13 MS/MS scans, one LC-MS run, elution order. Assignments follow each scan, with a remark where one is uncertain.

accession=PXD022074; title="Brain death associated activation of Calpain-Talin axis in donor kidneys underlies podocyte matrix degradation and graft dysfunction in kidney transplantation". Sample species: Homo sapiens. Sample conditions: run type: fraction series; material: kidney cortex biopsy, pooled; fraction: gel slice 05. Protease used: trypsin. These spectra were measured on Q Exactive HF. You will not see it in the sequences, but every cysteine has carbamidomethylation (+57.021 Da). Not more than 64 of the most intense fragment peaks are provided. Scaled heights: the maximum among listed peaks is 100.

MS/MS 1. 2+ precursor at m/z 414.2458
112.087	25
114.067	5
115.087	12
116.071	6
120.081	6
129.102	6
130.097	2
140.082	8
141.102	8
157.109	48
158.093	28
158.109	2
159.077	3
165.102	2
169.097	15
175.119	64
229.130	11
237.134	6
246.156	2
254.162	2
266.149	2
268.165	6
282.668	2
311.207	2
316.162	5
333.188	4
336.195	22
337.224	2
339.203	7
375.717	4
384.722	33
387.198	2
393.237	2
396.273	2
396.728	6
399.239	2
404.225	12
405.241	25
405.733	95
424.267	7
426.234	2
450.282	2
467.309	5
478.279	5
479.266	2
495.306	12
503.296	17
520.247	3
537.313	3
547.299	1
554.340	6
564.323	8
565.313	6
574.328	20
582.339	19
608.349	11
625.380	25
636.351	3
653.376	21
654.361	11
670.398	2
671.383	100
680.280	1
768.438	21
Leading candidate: RPAVASAR [0.90]
Annotation: 175.119: y1+ +R | 246.156: y2+ +A | 333.188: y3+ +S | 404.225: y4+ +A | 503.296: y5+ +V | 574.328: y6+ +A | 671.383: y7+ +P | 336.195: y7++ | 254.162: b2+ +RP | 424.267: b4+ +AV | 495.306: b5+ +A | 582.339: b6+ +S | 653.376: b7+ +A | 157.109: y1-H2O+ | 158.093: y1-NH3+ | 229.130: y2-NH3+ | 316.162: y3-NH3+ | 387.198: y4-NH3+ | 654.361: y7-NH3+ | 237.134: b2-NH3+ | 478.279: b5-NH3+ | 564.323: b6-H2O+ | 565.313: b6-NH3+ | 282.668: b6-H2O++ | 636.351: b7-NH3+ | 396.273: a4+ | 467.309: a5+ | 554.340: a6+ | 625.380: a7+ | 405.241: parent-H2O++ | 405.733: parent-NH3++ | 141.102: int. PA-CO | 159.077: int. AS | 169.097: int. PA | 268.165: int. PAV | 339.203: int. PAVA | 426.234: int. PAVAS | 112.087: Imm-R-NH3

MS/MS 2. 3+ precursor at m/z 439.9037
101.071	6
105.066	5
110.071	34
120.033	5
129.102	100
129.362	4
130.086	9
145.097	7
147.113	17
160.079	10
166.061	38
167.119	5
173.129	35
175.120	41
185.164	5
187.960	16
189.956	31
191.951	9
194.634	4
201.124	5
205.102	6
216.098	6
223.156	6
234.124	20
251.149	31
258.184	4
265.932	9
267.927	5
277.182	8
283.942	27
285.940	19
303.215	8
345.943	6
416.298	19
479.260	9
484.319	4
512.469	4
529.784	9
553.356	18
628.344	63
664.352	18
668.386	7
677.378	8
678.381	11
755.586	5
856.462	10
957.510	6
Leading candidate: KMTTSTDHLKR [0.99]
Annotation: 175.120: y1+ +R | 303.215: y2+ +K | 416.298: y3+ +L | 553.356: y4+ +H | 277.182: y4++ | 668.386: y5+ +D | 856.462: y7+ +ST | 957.510: y8+ +T | 479.260: y8++ | 529.784: y9++ +T | 110.071: Imm-H

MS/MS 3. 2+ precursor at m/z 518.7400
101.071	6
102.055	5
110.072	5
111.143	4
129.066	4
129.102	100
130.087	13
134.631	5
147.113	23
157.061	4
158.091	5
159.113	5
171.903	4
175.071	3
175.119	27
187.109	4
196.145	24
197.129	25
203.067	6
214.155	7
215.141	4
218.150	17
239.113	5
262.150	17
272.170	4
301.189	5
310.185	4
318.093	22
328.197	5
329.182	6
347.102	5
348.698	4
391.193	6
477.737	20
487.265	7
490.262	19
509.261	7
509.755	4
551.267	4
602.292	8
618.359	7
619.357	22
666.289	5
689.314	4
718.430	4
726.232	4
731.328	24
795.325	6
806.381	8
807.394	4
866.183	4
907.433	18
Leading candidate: QIEDQM[+15.9949]TR [0.90]
Annotation: 175.119: y1+ +R | 551.267: y4+ +QM[+15.9949]T | 666.289: y5+ +D | 795.325: y6+ +E | 158.091: y1-NH3+ | 487.265: y4-CH4SO+ | 602.292: y5-CH4SO+ | 731.328: y6-CH4SO+ | 101.071: a1+ | 214.155: a2+ | 102.055: Imm-E

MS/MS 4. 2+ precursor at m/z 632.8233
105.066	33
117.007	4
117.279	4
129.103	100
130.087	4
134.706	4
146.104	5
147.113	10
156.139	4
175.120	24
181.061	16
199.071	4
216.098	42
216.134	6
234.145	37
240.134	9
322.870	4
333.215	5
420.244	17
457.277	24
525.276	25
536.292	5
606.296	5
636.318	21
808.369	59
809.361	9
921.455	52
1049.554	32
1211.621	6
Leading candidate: SQKLGDSESVSK [0.99]
Annotation: 147.113: y1+ +K | 234.145: y2+ +S | 333.215: y3+ +V | 420.244: y4+ +S | 636.318: y6+ +SE | 808.369: y8+ +GD | 921.455: y9+ +L | 1049.554: y10+ +K | 525.276: y10++ | 216.098: b2+ +SQ | 457.277: b4+ +KL | 129.103: y1-H2O+ | 130.087: y1-NH3+ | 216.134: y2-H2O+ | 199.071: b2-NH3+

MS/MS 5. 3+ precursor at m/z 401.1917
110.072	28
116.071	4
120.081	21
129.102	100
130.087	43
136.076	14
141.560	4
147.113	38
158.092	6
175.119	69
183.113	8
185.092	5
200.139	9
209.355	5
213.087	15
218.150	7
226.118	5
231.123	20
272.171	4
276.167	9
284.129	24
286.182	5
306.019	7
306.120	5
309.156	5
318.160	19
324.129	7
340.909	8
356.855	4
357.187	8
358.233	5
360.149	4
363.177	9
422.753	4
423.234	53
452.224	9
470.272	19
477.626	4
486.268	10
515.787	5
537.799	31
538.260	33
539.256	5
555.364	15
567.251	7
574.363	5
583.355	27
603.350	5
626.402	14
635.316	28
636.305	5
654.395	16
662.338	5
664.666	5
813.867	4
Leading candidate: DKHADPDFTR [0.99]
Annotation: 175.119: y1+ +R | 276.167: y2+ +T | 423.234: y3+ +F | 538.260: y4+ +D | 635.316: y5+ +P | 318.160: y5++ | 452.224: b4+ | 567.251: b5+ +D | 284.129: b5++ | 158.092: y1-NH3+ | 309.156: y5-H2O++ | 226.118: b2-H2O+ | 363.177: b3-H2O+ | 539.256: a5+ | 324.129: int. HAD | 110.072: Imm-H | 120.081: Imm-F
Further peaks fit a co-eluting peptide: RAEILAK (2+, m/z 400.75): 147.113: y1+ | 218.150: y2+ | 357.187: b3+ | 470.272: b4+ | 583.355: b5+ | 654.395: b6+

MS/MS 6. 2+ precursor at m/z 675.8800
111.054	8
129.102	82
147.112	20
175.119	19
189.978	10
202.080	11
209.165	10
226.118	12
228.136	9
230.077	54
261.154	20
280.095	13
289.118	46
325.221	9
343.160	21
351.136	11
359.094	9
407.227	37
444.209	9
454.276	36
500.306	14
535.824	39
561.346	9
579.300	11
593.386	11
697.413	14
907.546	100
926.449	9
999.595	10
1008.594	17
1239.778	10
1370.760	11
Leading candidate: NDITPLHVASKR [0.90]
Annotation: 175.119: y1+ +R | 697.413: y6+ | 907.546: y8+ +PL | 454.276: y8++ | 1008.594: y9+ +T | 561.346: y10++ +I | 230.077: b2+ +ND | 343.160: b3+ +I | 444.209: b4+ +T | 202.080: a2+

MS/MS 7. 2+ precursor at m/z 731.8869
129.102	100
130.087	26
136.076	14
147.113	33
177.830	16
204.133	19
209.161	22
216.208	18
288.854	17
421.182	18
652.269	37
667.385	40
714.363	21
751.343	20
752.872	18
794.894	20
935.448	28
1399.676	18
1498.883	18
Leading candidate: KGQTLALVGSSGCGK [0.90]
Annotation: 147.113: y1+ +K | 204.133: y2+ +G | 421.182: y4+ +GC | 652.269: y7+ +GSS | 751.343: y8+ +V | 935.448: y10+ +AL | 129.102: y1-H2O+ | 130.087: y1-NH3+

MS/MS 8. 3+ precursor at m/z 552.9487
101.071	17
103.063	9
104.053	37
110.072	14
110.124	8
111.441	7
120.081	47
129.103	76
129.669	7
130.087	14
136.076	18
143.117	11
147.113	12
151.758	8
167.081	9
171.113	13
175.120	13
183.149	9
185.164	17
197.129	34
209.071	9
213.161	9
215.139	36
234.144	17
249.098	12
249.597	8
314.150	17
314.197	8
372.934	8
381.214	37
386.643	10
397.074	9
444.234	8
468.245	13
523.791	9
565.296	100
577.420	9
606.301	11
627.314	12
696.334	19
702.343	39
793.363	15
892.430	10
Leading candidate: ELEKYGIQMPSFSK [0.90]
Annotation: 147.113: y1+ +K | 234.144: y2+ +S | 381.214: y3+ +F | 468.245: y4+ +S | 565.296: y5+ +P | 696.334: y6+ +M | 129.103: y1-H2O+ | 130.087: y1-NH3+ | 702.343: b6-H2O+ | 215.139: a2+ | 143.117: int. GI-CO | 171.113: int. GI | 101.071: Imm-Q | 104.053: Imm-M | 120.081: Imm-F | 136.076: Imm-Y

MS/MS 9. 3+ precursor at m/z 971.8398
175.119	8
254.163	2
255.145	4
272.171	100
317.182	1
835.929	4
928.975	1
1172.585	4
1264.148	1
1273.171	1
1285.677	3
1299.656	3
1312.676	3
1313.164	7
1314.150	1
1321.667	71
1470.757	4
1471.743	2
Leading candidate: SSGIVSLGVGDRNIDRTELQTITNDPR [0.60]
Annotation: 175.119: y1+ +R | 272.171: y2+ +P | 1470.757: b15+ | 928.975: b18++ +RTE | 1264.148: b24++ | 1321.667: b25++ +D | 254.163: y2-H2O+ | 255.145: y2-NH3+ | 1312.676: b25-H2O++ | 1313.164: b25-NH3++

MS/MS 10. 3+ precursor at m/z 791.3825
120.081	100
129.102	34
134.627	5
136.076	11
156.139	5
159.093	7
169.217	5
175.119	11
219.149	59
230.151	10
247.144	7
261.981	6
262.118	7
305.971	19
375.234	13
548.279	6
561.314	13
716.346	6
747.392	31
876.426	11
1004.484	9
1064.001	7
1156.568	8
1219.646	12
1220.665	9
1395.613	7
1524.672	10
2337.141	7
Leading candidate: VFDGSITKENYNQEWWSLR [0.90]
Annotation: 175.119: y1+ +R | 375.234: y3+ +SL | 561.314: y4+ +W | 747.392: y5+ +W | 876.426: y6+ +E | 1004.484: y7+ +Q | 1524.672: y11+ | 247.144: b2+ +VF | 219.149: a2+ | 230.151: int. TK | 120.081: Imm-F | 136.076: Imm-Y | 159.093: Imm-W

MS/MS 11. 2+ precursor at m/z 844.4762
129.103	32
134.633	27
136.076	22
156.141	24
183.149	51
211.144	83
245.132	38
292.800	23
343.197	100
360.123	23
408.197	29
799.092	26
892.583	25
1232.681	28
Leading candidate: MIYLQVQKLDIPLN [0.90]
Annotation: 343.197: y3+ +PLN | 245.132: b2+ +MI | 408.197: b3+ +Y | 1232.681: b10+ | 183.149: int. IP-CO | 211.144: int. IP | 136.076: Imm-Y

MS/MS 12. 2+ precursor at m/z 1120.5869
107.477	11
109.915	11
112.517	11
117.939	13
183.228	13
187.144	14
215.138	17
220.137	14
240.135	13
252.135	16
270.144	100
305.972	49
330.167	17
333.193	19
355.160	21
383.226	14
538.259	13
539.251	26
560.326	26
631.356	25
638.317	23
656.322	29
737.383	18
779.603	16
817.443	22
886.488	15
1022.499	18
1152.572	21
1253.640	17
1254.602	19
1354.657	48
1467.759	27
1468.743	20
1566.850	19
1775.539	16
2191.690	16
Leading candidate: VSTIDGTVITTATYWANLWK [0.90]
Annotation: 333.193: y2+ +WK | 560.326: y4+ +NL | 631.356: y5+ +A | 817.443: y6+ +W | 1152.572: y9+ +ATY | 1253.640: y10+ +T | 1354.657: y11+ +T | 1467.759: y12+ +I | 1566.850: y13+ +V | 886.488: b9+ | 270.144: b3-H2O+ | 383.226: b4-H2O+ | 656.322: b7-H2O+ | 187.144: int. TI-CO | 215.138: int. TI | 330.167: int. TID

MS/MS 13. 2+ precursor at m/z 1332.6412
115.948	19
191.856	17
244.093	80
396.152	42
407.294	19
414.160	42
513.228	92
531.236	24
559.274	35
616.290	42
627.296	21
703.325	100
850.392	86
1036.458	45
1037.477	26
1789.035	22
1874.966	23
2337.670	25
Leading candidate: NETSVIDQIGEDLLTWFSGPGEEK [0.90]
Annotation: 559.274: y5+ | 616.290: y6+ +G | 703.325: y7+ +S | 850.392: y8+ +F | 1036.458: y9+ +W | 244.093: b2+ +NE | 531.236: b5+ +TSV | 414.160: b4-H2O+ | 513.228: b5-H2O+ | 627.296: b6-NH3+